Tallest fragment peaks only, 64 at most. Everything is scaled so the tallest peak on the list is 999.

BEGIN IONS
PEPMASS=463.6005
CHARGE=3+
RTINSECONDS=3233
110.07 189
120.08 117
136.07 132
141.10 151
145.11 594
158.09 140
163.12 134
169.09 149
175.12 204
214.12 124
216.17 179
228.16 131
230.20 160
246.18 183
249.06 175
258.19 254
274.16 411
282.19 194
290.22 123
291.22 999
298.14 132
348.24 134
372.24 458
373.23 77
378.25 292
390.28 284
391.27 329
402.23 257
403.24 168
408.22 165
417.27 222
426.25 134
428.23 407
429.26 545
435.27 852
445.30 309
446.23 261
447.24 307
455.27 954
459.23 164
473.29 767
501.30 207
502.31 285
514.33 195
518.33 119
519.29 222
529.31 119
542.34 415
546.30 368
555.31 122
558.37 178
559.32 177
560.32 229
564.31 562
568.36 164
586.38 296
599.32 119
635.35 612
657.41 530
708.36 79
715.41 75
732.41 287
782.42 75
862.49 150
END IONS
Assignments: 291.22 [y1], 455.27 [b3-H2O], 435.27 [y3], 473.29 [b3], 635.35 [y5], 145.11 [whole tag], 564.31 [y4], 657.41 [b5], 372.24 [b2], 546.30 [y4-H2O], 445.30 [a3], 586.38 [b4], 378.25 [y2], 732.41 [y6], 402.23 [y7++], 258.19 [b1], 417.27 [y3-H2O], 568.36 [b4-H2O], 230.20 [a1]
What it could be:
- (itraq4)-LNTIAPAEGSK(itraq4) | 99%
Monoisotopic mass: 1387.7915 Da
Mass error: -8.5 ppm
Matched intensity: 51%
Cleavages seen: 10 of 10
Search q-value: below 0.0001
From protein: Large ribosomal subunit protein uL15 (rplO, B5ELZ8)
Species: Acidithiobacillus ferrooxidans
Neutral mass: 1387.780 Da
Order taken from the database: none

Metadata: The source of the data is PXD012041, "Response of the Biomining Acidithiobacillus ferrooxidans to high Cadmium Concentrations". The sample was sourced from Acidithiobacillus ferrooxidans ATCC 53993. Proteins were proteolysed with trypsin. Run on TripleTOF 5600.